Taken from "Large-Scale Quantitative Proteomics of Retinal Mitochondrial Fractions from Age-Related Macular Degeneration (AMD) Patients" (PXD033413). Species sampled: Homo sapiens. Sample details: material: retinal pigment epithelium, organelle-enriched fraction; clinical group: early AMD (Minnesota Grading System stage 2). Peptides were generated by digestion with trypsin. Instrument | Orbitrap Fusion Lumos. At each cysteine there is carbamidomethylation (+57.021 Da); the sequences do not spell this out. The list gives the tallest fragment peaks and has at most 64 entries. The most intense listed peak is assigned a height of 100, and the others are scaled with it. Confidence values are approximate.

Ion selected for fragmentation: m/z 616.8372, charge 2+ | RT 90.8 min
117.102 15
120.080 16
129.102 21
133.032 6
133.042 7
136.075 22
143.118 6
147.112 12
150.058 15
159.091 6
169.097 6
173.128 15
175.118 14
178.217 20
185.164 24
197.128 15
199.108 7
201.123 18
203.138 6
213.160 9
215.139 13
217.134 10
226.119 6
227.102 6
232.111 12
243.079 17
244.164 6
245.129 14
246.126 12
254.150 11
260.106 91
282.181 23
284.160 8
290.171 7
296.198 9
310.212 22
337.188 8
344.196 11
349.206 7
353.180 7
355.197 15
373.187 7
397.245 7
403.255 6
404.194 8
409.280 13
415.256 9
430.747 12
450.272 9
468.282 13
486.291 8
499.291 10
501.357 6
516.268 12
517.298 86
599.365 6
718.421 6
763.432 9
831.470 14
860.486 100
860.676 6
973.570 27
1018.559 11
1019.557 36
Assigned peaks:
  147.11 y1
  349.21 y3
  517.30 y5
  763.43 y7
  860.49 y8
  430.75 y8²⁺
  973.57 y9
  260.11 b2
  373.19 b3
  129.10 y1-H2O
  499.29 y5-H2O
  232.11 a2
  344.20 internal PFV
  120.08 imm. F
  133.04 imm. C(cam)
Interpretation: VCLPFVPATTK, 0.99
Modified residues: only the fixed ones | Precursor mass error: -2.9 ppm | Matched intensity: 43% | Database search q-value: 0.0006 | From protein: ATP synthase subunit C lysine N-methyltransferase (ATPSCKMT, Q6P4H8) | Residues: 66-76 | Taxon: Homo sapiens | Measured neutral mass: 1231.660 Da | Order taken from the database: V1-C2, F5-V6, P7-A8